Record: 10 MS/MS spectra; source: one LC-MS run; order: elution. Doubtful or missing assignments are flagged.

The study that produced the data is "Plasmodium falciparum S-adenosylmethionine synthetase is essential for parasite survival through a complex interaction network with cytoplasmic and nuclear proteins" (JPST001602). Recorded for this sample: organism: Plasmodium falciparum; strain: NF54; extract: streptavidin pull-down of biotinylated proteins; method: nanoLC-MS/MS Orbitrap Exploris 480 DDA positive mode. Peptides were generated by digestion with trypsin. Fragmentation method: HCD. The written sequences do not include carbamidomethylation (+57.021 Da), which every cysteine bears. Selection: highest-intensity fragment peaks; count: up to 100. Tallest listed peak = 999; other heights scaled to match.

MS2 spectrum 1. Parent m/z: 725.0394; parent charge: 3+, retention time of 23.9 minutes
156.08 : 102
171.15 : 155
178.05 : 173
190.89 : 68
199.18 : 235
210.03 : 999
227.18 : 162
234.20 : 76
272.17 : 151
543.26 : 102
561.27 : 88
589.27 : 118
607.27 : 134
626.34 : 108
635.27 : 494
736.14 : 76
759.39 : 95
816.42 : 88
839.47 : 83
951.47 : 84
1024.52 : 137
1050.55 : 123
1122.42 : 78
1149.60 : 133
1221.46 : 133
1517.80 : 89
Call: LISNNNPDGVVVANDSNFKR [90%]
Fragment assignments: [(199.18, "a2"), (227.18, "b2"), (1024.52, "b10"), (1149.60, "y10"), (1050.55, "y9"), (759.39, "y14²⁺"), (816.42, "y15²⁺"), (951.47, "y8")]

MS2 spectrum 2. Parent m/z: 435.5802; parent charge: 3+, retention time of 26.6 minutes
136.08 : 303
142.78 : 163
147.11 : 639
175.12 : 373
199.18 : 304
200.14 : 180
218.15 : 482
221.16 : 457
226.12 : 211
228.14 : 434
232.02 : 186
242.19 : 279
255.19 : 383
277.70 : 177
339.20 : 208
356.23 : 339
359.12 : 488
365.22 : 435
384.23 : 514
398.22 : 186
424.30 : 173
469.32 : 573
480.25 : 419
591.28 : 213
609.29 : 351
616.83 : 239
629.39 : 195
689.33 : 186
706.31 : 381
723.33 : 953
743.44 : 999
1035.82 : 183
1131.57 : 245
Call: LKNILNEDFAK [99%]
Fragment assignments: [(723.33, "y6"), (147.11, "y1"), (469.32, "b4"), (359.12, "internal NED"), (218.15, "y2"), (365.22, "y3"), (228.14, "internal NI"), (480.25, "y4"), (706.31, "y6-NH3"), (609.29, "y5"), (356.23, "b3"), (242.19, "b2"), (591.28, "y5-H2O"), (339.20, "b3-NH3"), (200.14, "y2-H2O")]

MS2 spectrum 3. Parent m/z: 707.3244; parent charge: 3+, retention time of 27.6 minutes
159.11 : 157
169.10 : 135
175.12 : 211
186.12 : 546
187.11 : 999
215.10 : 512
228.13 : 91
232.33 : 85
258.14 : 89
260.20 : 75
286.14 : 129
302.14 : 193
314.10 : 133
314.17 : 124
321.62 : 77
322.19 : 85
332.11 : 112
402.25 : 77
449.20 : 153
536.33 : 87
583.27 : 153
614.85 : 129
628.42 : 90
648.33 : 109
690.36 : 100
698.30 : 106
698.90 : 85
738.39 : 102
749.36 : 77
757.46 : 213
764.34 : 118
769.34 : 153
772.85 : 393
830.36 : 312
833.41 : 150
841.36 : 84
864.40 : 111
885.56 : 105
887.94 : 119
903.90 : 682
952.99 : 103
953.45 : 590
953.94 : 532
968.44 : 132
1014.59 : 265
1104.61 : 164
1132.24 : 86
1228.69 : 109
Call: DVVFDERYQQAADTCFR [99%]
Fragment assignments: [(187.11, "a2"), (903.90, "y14²⁺"), (953.45, "y15²⁺"), (215.10, "b2"), (772.85, "y12²⁺"), (830.36, "y13²⁺"), (175.12, "y1"), (583.27, "y4"), (769.34, "y6"), (968.44, "y8"), (314.17, "b3"), (764.34, "y12-NH3²⁺"), (698.30, "y5"), (322.19, "y2")]
Apparently also in the isolation window: SVDVEKELILNR, charge 2, m/z 707.90; its peaks: b3 302.14, y3 402.25, y5 628.42, y6 757.46, y7 885.56, y10 1228.69

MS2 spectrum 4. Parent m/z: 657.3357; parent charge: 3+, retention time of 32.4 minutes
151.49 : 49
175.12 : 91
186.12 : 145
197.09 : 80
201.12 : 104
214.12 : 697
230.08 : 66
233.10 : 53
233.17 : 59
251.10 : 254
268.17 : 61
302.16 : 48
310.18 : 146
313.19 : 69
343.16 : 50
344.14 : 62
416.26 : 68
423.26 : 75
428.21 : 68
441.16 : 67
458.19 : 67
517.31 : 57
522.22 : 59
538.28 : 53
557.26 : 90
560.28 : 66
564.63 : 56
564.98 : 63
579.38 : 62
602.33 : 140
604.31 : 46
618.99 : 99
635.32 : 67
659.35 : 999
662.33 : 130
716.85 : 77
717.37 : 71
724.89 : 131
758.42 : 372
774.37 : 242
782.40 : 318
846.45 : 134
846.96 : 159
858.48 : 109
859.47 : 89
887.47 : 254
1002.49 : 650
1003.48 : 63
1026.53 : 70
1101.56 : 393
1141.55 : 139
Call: DYKDINVRDAIEDIYK [90%]
Fragment assignments: [(659.35, "y11-H2O²⁺"), (782.40, "y13²⁺"), (251.10, "a2"), (774.37, "b13²⁺"), (846.96, "y14²⁺ iso1"), (310.18, "y2"), (602.33, "y10-H2O²⁺"), (846.45, "y14²⁺"), (724.89, "y12²⁺"), (618.99, "y15³⁺"), (716.85, "b12²⁺"), (423.26, "y3"), (560.28, "b9²⁺"), (522.22, "b4"), (564.63, "y14³⁺"), (538.28, "y4"), (343.16, "internal DIN")]
Apparently also in the isolation window: VNVDEVGGEALGR, charge 2, m/z 657.84; its peaks: y1 175.12, b2 214.12, b3 313.19, y4 416.26, b4 428.21, b5 557.26, y8 758.42

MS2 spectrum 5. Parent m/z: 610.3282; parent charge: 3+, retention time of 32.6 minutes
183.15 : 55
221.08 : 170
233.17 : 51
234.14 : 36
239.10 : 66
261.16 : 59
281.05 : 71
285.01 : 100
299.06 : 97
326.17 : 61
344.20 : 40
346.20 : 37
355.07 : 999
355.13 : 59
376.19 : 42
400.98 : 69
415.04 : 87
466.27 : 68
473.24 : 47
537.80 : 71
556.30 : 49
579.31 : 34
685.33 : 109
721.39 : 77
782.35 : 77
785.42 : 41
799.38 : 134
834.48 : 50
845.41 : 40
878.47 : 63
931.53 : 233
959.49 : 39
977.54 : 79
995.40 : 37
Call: KCPVAENVPIDFLAQK [90%]
Fragment assignments: [(931.53, "y8"), (799.38, "b7"), (685.33, "b6"), (721.39, "y6"), (782.35, "b7-NH3"), (466.27, "y8²⁺"), (326.17, "internal PID"), (834.48, "y7"), (556.30, "b5"), (473.24, "internal PIDF"), (376.19, "internal IDF"), (346.20, "y3")]

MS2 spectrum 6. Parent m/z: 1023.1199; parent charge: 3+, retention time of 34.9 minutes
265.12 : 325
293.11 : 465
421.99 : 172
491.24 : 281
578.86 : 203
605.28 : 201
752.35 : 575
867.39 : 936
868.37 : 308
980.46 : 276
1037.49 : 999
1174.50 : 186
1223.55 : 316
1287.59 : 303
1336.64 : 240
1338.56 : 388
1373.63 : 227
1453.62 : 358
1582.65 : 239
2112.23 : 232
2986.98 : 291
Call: YELTPEHDGMLSIQDDGEGLDFNAMNR [90%]
Fragment assignments: [(1037.49, "y9"), (867.39, "y7"), (752.35, "y6"), (293.11, "b2"), (1338.56, "y12"), (1453.62, "y13"), (265.12, "a2"), (1223.55, "y11"), (491.24, "y4"), (980.46, "y8"), (605.28, "y5")]

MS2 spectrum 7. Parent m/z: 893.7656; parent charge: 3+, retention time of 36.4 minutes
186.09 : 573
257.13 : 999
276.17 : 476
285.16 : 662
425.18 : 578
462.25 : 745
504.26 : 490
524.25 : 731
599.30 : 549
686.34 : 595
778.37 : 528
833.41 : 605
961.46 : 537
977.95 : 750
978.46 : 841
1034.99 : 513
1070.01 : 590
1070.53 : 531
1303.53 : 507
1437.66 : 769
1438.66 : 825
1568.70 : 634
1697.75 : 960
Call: AANAGGVAISGLEMSQNFQFSHWTR [99%]
Fragment assignments: [(257.13, "b3"), (1697.75, "y13"), (1438.66, "y11 iso1"), (1437.66, "y11"), (977.95, "y16²⁺"), (462.25, "y3"), (524.25, "b7-NH3"), (285.16, "internal AGGV"), (1568.70, "y12"), (833.41, "y6"), (686.34, "y5"), (1070.01, "y18²⁺"), (425.18, "b6-NH3"), (186.09, "internal AN"), (599.30, "y4"), (961.46, "y7"), (276.17, "y2")]

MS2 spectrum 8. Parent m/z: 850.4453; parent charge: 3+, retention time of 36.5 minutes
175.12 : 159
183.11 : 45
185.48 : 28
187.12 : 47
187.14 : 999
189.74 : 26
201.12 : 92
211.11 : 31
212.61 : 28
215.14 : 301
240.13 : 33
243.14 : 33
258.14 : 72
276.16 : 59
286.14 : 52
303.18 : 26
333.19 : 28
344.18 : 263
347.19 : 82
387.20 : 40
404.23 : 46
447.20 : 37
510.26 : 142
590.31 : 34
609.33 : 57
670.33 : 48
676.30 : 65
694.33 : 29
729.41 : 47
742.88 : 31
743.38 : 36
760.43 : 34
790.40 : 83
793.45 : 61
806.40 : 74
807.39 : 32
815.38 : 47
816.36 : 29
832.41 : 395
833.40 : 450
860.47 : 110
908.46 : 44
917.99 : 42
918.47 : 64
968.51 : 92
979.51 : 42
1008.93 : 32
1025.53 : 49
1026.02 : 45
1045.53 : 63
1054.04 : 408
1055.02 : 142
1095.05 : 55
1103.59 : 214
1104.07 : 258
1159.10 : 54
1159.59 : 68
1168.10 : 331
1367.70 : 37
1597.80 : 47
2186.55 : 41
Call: TIEVGNTDAEGRLTLADALVYAEK [99%]
Fragment assignments: [(187.14, "a2"), (1054.04, "y20²⁺"), (1168.10, "y22²⁺"), (215.14, "b2"), (344.18, "b3"), (510.26, "y4"), (860.47, "y16²⁺"), (968.51, "y18²⁺"), (347.19, "y3"), (258.14, "y2-H2O"), (1159.59, "y22-NH3²⁺"), (1045.53, "y20-NH3²⁺"), (793.45, "y7"), (276.16, "y2"), (609.33, "y5"), (1095.05, "y21-NH3²⁺"), (1025.53, "y19²⁺"), (670.33, "b13-NH3²⁺"), (979.51, "y9"), (760.43, "y14²⁺"), (243.14, "internal IE")]

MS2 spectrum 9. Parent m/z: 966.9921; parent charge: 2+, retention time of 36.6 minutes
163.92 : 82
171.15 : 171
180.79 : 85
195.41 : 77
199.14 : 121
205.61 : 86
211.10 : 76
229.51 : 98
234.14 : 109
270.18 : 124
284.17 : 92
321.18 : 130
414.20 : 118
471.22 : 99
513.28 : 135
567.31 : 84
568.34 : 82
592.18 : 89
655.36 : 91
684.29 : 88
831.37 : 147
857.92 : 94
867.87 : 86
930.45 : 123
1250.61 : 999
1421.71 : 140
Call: VVADGAGLPGEDWVFVSSK [90%]
Fragment assignments: [(1250.61, "y11"), (171.15, "a2"), (321.18, "y3"), (270.18, "b3"), (199.14, "b2"), (234.14, "y2"), (567.31, "y5")]

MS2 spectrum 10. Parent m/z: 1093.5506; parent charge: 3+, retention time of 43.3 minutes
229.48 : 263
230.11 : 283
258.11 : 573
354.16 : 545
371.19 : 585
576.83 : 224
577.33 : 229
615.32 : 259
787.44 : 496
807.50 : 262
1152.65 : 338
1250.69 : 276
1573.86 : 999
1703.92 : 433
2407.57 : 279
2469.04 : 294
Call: QELMLNEMNTMLQEPNISNNLKEYLLR [60%]
Fragment assignments: [(1573.86, "y13"), (371.19, "b3"), (258.11, "b2"), (354.16, "b3-NH3"), (787.44, "y13²⁺"), (230.11, "a2"), (615.32, "b5")]